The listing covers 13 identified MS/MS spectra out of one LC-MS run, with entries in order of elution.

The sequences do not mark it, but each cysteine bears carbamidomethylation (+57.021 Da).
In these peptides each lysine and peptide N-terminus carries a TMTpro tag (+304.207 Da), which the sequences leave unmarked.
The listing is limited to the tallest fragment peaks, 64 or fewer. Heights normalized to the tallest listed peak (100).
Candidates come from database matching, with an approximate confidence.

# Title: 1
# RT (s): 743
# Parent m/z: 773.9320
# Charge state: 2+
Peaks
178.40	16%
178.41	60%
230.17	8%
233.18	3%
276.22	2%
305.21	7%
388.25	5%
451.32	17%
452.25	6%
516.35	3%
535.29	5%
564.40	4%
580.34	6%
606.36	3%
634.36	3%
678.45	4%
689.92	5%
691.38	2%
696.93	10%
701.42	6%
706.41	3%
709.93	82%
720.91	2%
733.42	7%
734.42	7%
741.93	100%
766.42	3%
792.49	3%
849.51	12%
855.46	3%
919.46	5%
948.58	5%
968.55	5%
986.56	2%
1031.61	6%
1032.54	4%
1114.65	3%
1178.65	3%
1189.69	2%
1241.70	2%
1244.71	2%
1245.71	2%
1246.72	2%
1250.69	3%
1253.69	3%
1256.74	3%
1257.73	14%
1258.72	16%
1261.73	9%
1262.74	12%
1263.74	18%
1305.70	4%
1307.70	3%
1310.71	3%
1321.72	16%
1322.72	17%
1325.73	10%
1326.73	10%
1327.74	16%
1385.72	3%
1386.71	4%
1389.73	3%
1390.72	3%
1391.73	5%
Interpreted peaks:
451.32  y1 +K
564.40  y2 +L
678.45  y3 +N
792.49  y4 +N
849.51  y5 +G
948.58  y6 +V
452.25  b1 +M[+15.9949]
1031.61  y7-CH4SO
535.29  b2-CH4SO
634.36  b3-CH4SO
691.38  b4-CH4SO
919.46  b6-CH4SO
1032.54  b7-CH4SO
741.93  p-CH4SO++
305.21  whole tag
Top candidate: M[+15.9949]M[+15.9949]VGNNLK
ID confidence: fairly confident
Close rivals: none found
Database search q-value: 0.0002; Species: Homo sapiens; Neutral mass: 1545.849 Da

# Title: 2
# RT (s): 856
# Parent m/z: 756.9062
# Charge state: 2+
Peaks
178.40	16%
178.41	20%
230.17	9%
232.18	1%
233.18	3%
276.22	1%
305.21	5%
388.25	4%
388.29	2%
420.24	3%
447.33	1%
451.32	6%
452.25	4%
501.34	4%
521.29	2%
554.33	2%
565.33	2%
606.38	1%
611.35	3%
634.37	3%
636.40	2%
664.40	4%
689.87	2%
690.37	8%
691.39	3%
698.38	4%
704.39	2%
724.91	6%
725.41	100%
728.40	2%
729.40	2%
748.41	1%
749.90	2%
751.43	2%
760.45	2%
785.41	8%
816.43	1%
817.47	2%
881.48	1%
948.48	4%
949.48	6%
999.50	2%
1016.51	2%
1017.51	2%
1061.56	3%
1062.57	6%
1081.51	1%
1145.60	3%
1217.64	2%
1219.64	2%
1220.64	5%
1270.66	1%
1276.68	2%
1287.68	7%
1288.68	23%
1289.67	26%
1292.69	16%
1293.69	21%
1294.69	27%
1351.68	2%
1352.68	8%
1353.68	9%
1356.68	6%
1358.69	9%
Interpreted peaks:
451.32  y1 +K
611.35  y2 +C
698.38  y3 +S
785.41  y4 +S
948.48  y5 +Y
1061.56  y6 +L
452.25  b1 +M[+15.9949]
565.33  b2 +L
728.40  b3 +Y
501.34  b2-CH4SO
664.40  b3-CH4SO
751.43  b4-CH4SO
724.91  p-CH4SO++
305.21  whole tag
Top candidate: M[+15.9949]LYSSCK
ID confidence: fairly confident
Close rivals: none found
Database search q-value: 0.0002; Neutral mass: 1511.798 Da

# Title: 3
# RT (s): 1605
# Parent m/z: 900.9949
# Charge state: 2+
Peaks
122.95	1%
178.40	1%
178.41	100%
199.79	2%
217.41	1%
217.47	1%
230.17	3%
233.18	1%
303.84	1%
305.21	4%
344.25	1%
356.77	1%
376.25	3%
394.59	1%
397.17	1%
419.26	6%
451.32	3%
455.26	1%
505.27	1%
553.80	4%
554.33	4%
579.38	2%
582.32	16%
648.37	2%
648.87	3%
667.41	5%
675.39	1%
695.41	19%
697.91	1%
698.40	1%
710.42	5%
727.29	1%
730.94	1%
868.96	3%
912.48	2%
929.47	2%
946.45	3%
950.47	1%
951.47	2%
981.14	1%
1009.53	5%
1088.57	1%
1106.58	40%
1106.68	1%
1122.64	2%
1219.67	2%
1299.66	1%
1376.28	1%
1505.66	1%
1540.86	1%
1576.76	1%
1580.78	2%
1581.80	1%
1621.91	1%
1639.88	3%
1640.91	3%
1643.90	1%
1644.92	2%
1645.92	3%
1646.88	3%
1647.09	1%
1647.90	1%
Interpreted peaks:
451.32  y1 +K
579.38  y2 +Q
710.42  y3 +M
912.48  y5 +SD
1009.53  y6 +P
505.27  y6++
1106.58  y7 +P
553.80  y7++
1219.67  y8 +I
419.26  b1 +N
582.32  b2 +Y
695.41  b3 +I
1088.57  y7-H2O
554.33  a2
667.41  a3
397.17  internal PPSD
305.21  whole tag
Top candidate: NYIPPSDMQK
ID confidence: confident
Close rivals: none found
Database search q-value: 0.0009; Species: Homo sapiens; Neutral mass: 1799.975 Da

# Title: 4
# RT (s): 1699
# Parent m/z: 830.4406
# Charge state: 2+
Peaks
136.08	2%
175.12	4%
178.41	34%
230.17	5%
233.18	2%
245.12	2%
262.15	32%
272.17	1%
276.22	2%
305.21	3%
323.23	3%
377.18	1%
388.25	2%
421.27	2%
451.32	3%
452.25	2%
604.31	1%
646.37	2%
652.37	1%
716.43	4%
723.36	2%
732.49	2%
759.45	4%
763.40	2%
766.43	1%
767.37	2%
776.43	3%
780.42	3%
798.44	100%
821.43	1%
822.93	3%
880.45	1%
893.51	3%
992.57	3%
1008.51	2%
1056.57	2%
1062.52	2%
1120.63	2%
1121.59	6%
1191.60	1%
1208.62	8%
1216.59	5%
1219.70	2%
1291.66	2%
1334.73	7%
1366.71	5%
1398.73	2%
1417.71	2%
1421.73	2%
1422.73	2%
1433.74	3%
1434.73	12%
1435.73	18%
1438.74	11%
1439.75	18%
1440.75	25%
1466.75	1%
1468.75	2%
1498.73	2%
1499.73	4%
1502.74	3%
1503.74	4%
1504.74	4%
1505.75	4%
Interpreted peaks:
175.12  y1 +R
262.15  y2 +S
377.18  y3 +D
604.31  y5 +QV
767.37  y6 +Y
880.45  y7 +L
1008.51  y8 +Q
1121.59  y9 +L
1208.62  y10 +S
452.25  b1 +M[+15.9949]
652.37  b3 +SL
780.42  b4 +Q
893.51  b5 +L
1056.57  b6 +Y
1398.73  b9 +QVD
245.12  y2-NH3
1191.60  y10-NH3
716.43  b4-CH4SO
763.40  b4-NH3
992.57  b6-CH4SO
1120.63  b7-CH4SO
1219.70  b8-CH4SO
1334.73  b9-CH4SO
798.44  p-CH4SO++
821.43  p-H2O++
136.08  Imm-Y
305.21  whole tag
Top candidate: M[+15.9949]SLQLYQVDSR
ID confidence: confident
Close rivals: none found
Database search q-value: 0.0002; Species: Homo sapiens; Neutral mass: 1658.867 Da

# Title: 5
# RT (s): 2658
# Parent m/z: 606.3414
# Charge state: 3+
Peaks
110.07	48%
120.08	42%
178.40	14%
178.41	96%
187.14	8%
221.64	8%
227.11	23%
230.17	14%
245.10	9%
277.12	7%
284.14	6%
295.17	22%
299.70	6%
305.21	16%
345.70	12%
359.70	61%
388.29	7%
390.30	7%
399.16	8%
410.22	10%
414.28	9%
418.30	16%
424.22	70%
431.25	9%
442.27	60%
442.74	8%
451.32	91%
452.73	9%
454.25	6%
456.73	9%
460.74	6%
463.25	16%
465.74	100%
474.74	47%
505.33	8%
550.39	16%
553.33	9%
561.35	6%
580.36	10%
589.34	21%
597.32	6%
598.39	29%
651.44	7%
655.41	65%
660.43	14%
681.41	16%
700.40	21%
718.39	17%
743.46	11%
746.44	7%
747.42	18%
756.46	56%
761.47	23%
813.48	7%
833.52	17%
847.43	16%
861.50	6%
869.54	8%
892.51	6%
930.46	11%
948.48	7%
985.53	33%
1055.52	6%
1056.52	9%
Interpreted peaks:
451.32  y1 +K
580.36  y2 +E
681.41  y3 +T
463.25  y5++ +PM[+15.9949]
418.30  b1 +I
660.43  b3 +IE
761.47  b4 +T
892.51  b5 +M
861.50  y5-CH4SO
431.25  y5-CH4SO++
454.25  y5-H2O++
743.46  b4-H2O
390.30  a1
305.21  whole tag
Top candidate: IIETMPM[+15.9949]TEK
ID confidence: confident
Close rivals: none found
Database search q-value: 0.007; Species: Homo sapiens; Neutral mass: 1816.002 Da

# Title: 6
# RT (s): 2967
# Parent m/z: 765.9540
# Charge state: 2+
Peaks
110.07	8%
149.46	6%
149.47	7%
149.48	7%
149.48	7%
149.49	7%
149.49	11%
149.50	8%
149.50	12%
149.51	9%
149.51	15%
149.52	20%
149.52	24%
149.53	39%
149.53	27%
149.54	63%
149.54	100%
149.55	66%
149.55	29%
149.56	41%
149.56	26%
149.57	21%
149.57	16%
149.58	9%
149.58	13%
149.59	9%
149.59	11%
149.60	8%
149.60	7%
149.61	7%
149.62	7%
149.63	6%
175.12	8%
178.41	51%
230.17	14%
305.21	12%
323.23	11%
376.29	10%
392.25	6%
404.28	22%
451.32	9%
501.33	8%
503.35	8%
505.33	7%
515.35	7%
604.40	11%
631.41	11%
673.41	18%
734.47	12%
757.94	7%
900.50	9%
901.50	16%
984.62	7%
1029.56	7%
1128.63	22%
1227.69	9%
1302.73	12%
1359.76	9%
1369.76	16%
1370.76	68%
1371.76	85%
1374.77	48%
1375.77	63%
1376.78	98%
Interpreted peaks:
175.12  y1 +R
900.50  y8
404.28  b1 +V
503.35  b2 +V
631.41  b3 +Q
376.29  a1
305.21  whole tag
Top candidate: VVQPVMPTSLR
ID confidence: fairly confident
Close rivals: none found
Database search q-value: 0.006; Species: Homo sapiens; Neutral mass: 1529.893 Da

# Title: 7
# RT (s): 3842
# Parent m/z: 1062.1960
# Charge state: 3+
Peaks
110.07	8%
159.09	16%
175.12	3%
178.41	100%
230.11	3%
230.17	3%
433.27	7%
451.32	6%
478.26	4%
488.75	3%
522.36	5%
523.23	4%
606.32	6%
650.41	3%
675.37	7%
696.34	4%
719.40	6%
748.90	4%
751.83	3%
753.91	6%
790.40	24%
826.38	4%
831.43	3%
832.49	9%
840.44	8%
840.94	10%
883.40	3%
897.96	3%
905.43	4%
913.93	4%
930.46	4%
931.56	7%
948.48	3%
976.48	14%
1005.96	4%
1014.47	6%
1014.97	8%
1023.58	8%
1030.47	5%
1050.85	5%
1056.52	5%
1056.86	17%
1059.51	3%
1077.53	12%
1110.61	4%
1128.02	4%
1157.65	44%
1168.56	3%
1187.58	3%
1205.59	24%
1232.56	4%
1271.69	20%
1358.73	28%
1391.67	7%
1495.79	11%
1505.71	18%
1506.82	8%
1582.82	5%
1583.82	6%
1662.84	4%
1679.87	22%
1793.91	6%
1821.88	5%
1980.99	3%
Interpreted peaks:
175.12  y1 +R
478.26  y4 +TTT
606.32  y5 +Q
719.40  y6 +L
832.49  y7 +L
931.56  y8 +V
1157.65  y10 +PE
1271.69  y11 +N
1358.73  y12 +S
1495.79  y13 +H
1582.82  y14 +S
1679.87  y15 +P
840.44  y15++
1793.91  y16 +N
433.27  b1 +Q
675.37  b3 +NQ
790.40  b4 +D
976.48  b5 +W
1077.53  b6 +T
1205.59  b7 +Q
1391.67  b8 +W
1505.71  b9 +N
913.93  b12++ +PSH
1014.47  b14++ +SN
1662.84  y15-NH3
831.43  y15-H2O++
1059.51  b6-H2O
1187.58  b7-H2O
905.43  b12-NH3++
1005.96  b14-NH3++
1056.52  p-NH3+++
230.11  internal TQ
523.23  internal PSHSN
110.07  Imm-H
159.09  Imm-W
840.94  y15++ isotope
1014.97  b14++ isotope
1056.86  p-NH3+++ isotope
1583.82  y14 isotope
Top candidate: QNQDWTQWNPSHSNPEVLLQTTTR
ID confidence: confident
Close rivals: none found
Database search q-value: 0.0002; Species: Homo sapiens; Neutral mass: 3183.566 Da

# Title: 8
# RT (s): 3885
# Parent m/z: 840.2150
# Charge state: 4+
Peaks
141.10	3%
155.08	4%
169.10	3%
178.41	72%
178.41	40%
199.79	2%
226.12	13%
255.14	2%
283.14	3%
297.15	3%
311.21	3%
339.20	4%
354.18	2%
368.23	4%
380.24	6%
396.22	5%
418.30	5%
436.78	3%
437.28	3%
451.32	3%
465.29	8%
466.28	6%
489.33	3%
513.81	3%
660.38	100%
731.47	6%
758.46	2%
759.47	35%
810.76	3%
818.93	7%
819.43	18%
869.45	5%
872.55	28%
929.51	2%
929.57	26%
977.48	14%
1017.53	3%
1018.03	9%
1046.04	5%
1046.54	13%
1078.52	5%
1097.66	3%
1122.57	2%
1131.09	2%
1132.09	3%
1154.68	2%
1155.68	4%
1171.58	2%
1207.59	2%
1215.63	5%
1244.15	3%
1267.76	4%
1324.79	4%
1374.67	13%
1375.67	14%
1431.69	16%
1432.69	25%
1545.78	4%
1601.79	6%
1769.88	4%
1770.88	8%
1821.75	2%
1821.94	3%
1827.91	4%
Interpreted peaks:
466.28  y4
660.38  y6 +PP
818.93  y15++
869.45  y16++ +T
1017.53  y19++ +PAQ
1046.04  y20++ +G
1131.09  y22++ +GL
418.30  b1 +L
489.33  b2 +A
759.47  b6
872.55  b7 +L
929.57  b8 +G
1097.66  b10 +PA
1154.68  b11 +G
1267.76  b12 +L
1324.79  b13 +G
255.14  y2-NH3
1122.57  y22-NH3++
731.47  a6
226.12  internal GPA
283.14  internal GPAG
297.15  internal PAQ
339.20  internal LGPA
354.18  internal GPAQ
396.22  internal PAGLG
Top candidate: LAGGGVLGPAGLGPAQTPPYRPGPPDPPPPPR
ID confidence: fairly confident
Close rivals: none found
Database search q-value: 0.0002; Species: Homo sapiens; Neutral mass: 3356.831 Da

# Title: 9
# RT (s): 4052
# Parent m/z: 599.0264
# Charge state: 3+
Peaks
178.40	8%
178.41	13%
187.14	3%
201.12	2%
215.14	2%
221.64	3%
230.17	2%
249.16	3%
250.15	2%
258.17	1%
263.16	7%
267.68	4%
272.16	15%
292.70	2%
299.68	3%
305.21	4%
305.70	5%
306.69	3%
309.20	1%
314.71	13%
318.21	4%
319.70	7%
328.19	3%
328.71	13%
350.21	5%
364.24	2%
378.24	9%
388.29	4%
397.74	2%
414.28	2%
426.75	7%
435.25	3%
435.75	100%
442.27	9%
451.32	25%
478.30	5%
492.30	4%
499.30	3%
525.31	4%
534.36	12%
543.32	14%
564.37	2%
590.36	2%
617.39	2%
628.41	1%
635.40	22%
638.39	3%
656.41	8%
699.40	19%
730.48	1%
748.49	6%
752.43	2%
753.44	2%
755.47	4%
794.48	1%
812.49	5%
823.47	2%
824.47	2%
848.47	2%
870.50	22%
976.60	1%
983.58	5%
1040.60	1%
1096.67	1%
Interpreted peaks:
451.32  y1 +K
299.68  y2++ +M[+15.9949]
699.40  y3 +T
350.21  y3++
812.49  y4 +L
1040.60  y6 +DI
442.27  b1 +H
221.64  b1++
543.32  b2 +T
272.16  b2++
656.41  b3 +I
328.71  b3++
755.47  b4 +V
378.24  b4++
870.50  b5 +D
435.75  b5++
983.58  b6 +I
492.30  b6++
1096.67  b7 +L
534.36  y2-CH4SO
267.68  y2-CH4SO++
635.40  y3-CH4SO
318.21  y3-CH4SO++
748.49  y4-CH4SO
794.48  y4-H2O
397.74  y4-H2O++
976.60  y6-CH4SO
525.31  b2-H2O
263.16  b2-H2O++
638.39  b3-H2O
319.70  b3-H2O++
426.75  b5-H2O++
590.36  b8-H2O++
414.28  a1
628.41  a3
187.14  internal TI-CO
215.14  internal TI
328.19  internal IVD
305.21  whole tag
Top candidate: HTIVDILTM[+15.9949]K
ID confidence: confident
Close rivals: none found
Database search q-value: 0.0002; Species: Homo sapiens; Neutral mass: 1794.057 Da

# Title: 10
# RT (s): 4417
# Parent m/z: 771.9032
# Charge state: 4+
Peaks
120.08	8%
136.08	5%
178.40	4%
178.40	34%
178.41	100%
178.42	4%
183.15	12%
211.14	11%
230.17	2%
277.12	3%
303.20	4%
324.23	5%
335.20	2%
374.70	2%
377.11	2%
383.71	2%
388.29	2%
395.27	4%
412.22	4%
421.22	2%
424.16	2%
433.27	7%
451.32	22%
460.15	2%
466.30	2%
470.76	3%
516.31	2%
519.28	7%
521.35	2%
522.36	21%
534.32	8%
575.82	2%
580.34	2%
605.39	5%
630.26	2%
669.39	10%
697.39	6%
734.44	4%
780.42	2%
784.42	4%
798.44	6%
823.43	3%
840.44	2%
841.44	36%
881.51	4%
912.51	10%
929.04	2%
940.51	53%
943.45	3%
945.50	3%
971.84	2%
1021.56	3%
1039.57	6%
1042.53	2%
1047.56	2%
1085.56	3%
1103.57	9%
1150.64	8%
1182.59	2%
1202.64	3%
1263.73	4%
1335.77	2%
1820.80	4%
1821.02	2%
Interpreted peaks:
451.32  y1 +K
522.36  y2 +A
669.39  y3 +M[+15.9949]
335.20  y3++
798.44  y4 +E
945.50  y5 +F
1103.57  y7 +GT
1202.64  y8 +V
433.27  b1 +Q
534.32  b2 +T
697.39  b3 +Y
784.42  b4 +S
841.44  b5 +G
940.51  b6 +V
1150.64  b8 +PI
1263.73  b9 +I
605.39  y3-CH4SO
303.20  y3-CH4SO++
734.44  y4-CH4SO
780.42  y4-H2O
881.51  y5-CH4SO
1039.57  y7-CH4SO
1085.56  y7-H2O
516.31  b2-H2O
823.43  b5-H2O
912.51  a6
183.15  internal PI-CO
211.14  internal PI
277.12  internal FE
324.23  internal PII
377.11  internal NM[+15.9949]D
395.27  internal PIIA
424.16  internal FEM[+15.9949]
466.30  internal PIIAA
580.34  internal PIIAAN
120.08  Imm-F
136.08  Imm-Y
Top candidate: QTYSGVPIIAANM[+15.9949]DTVGTFEM[+15.9949]AK
ID confidence: confident
Close rivals: none found
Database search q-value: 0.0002; Species: Homo sapiens; Neutral mass: 3083.584 Da

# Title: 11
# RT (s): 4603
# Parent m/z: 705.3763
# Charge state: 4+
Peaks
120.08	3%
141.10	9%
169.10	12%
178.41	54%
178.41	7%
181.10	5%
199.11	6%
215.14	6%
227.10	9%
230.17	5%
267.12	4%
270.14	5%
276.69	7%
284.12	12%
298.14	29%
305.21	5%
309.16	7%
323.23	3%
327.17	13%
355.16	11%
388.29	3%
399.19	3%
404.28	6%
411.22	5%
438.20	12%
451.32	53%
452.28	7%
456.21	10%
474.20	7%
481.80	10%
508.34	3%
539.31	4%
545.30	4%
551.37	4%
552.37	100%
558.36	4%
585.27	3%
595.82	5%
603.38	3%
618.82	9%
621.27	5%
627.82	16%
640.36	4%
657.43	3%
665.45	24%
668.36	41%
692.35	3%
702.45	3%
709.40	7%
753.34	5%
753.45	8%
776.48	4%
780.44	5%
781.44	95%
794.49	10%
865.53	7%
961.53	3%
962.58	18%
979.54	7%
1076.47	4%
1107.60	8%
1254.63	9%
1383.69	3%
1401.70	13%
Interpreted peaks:
451.32  y1 +K
552.37  y2 +T
276.69  y2++
665.45  y3 +I
794.49  y4 +E
865.53  y5 +A
962.58  y6 +P
481.80  y6++
709.40  y11++
452.28  b1 +F
539.31  b2 +S
668.36  b3 +E
781.44  b4 +L
979.54  b6 +PT
1107.60  b7 +Q
1254.63  b8 +M[+15.9949]
1401.70  b9 +F
776.48  y4-H2O
961.53  b6-H2O
1383.69  b9-H2O
640.36  a3
753.45  a4
141.10  internal PA-CO
169.10  internal PA
181.10  internal PT-H2O
199.11  internal PT
215.14  internal IT
227.10  internal PE
270.14  internal ATP
284.12  internal PEG
298.14  internal PAE
309.16  internal PTQ-H2O
327.17  internal PTQ
355.16  internal PEGA
399.19  internal TPAE
411.22  internal PAEI
456.21  internal PEGAT
474.20  internal PTQM[+15.9949]
621.27  internal PTQM[+15.9949]F
120.08  Imm-F
305.21  whole tag
Top candidate: FSELPTQM[+15.9949]FPEGATPAEITK
ID confidence: confident
Close rivals: none found
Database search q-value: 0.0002; Species: Homo sapiens; Neutral mass: 2817.476 Da

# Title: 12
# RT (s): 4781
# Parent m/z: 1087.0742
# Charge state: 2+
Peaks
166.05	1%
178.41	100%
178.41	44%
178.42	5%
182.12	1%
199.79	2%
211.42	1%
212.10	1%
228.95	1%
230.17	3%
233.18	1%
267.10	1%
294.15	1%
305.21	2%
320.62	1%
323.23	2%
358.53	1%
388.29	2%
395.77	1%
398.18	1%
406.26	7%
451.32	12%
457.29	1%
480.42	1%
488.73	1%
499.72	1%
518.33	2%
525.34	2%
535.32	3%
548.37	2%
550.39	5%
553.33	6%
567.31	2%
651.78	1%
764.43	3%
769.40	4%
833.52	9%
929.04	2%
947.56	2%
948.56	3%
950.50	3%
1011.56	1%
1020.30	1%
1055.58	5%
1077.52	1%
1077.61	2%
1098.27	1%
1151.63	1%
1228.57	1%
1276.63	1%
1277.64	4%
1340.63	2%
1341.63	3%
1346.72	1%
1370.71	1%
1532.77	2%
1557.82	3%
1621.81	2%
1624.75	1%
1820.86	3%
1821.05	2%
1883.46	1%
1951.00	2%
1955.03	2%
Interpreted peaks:
451.32  y1 +K
550.39  y2 +V
833.52  y4 +PW
947.56  y5 +N
406.26  b1 +T
553.33  b2 +F
764.43  b4 +PN
950.50  b5 +W
1340.63  b8 +M[+15.9949]EN
535.32  b2-H2O
1276.63  b8-CH4SO
525.34  a2
305.21  whole tag
948.56  y5 isotope
Top candidate: TFPNWM[+15.9949]ENPWVK
ID confidence: confident
Close rivals: none found
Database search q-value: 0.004; Species: Homo sapiens; Neutral mass: 2172.134 Da

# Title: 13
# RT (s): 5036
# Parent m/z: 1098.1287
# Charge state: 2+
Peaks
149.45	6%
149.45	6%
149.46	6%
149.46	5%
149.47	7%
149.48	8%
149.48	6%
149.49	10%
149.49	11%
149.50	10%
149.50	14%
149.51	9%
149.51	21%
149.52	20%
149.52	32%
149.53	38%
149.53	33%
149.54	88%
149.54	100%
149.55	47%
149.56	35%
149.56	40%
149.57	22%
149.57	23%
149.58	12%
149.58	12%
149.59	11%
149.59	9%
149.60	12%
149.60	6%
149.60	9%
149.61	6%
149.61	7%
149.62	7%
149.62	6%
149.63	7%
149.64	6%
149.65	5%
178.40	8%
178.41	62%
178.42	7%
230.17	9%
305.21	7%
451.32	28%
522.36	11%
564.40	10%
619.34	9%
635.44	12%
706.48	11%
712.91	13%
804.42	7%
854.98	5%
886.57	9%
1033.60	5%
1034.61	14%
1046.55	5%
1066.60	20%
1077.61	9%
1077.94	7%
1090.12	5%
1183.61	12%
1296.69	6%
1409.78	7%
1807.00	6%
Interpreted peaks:
451.32  y1 +K
564.40  y2 +L
635.44  y3 +A
706.48  y4 +A
619.34  b3 +AQD
305.21  whole tag
Top candidate: AQDLSNLENTVAALK
ID confidence: fairly confident
Close rivals: none found
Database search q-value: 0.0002; Species: Homo sapiens; Neutral mass: 2194.243 Da

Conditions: Sample: Homo sapiens. HCT116 NP-40 lysates treated 30 min with 1 mM metabolite or water, heated 48-58 °C, soluble fraction pooled, SP3 trypsin/LysC digestion, TMTpro labelling, basic RP fractionation (12 fractions), nanoLC-MS/MS on Orbitrap Fusion Lumos, HCD MS2. The sample: strain: HCT116; material: cell lysate; extract: soluble fraction after 48-58 °C heat gradient; multiplexed treatments: water control, O-acetyl-ADP-ribose, ADP-ribose, nicotinamide, NAD, AMP (1 mM each). Digestion was done with trypsin. The fragmentation method was HCD, and the measurements were made on Orbitrap Fusion Lumos.